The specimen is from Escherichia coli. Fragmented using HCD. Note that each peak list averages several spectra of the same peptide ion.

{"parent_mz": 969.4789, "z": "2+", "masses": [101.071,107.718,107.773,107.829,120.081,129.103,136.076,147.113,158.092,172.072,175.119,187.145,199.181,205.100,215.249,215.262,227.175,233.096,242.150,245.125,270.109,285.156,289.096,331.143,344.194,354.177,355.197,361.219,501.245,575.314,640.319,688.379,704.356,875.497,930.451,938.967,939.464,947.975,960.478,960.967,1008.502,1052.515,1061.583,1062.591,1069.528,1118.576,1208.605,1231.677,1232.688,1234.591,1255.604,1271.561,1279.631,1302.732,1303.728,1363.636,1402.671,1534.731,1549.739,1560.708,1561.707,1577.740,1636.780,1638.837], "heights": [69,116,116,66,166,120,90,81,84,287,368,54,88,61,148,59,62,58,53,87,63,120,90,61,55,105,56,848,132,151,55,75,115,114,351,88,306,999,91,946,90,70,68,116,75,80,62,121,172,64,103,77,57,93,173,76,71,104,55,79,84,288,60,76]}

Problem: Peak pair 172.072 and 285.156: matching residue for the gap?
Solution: The observed gap, 113.084, agrees with the residue mass of leucine or isoleucine (L/I), 113.084.

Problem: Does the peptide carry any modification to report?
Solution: Yes (carbamylation on the N-terminus).

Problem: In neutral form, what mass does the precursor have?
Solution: The calculation (m/z − 1.00728) × 2 returns 1936.943 Da.

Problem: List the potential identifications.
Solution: (carb)-QLSFFWRPEEVDVSR
How sure: 99%

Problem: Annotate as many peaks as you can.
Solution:
101.071	imm Q
120.081	imm F
158.092	y1-NH3
172.072	b1
175.119	y1
245.125	y2-NH3
285.156	b2
344.194	a3
354.177	b3-H2O
361.219	y3
501.245	b4-H2O
575.314	y5
704.356	y6
930.451	y8
960.478	parent-H2O++
960.967	parent-NH3++
1008.502	b7
1069.528	y9-NH3
1234.591	b9
1255.604	y10-NH3
1363.636	b10
1402.671	y11-NH3
1549.739	y12-NH3
1560.708	b12-NH3
1561.707	b12-NH3 iso1
1577.740	b12
1636.780	y13-NH3

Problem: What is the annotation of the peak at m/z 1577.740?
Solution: m/z 1577.740 is due to b12, that is, the first 12 residues (QLSFFWRPEEVD), charge 1+.

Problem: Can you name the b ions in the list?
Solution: b1, b2, b7, b9, b10 and b12.

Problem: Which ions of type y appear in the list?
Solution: y1, y3, y5, y6 and y8.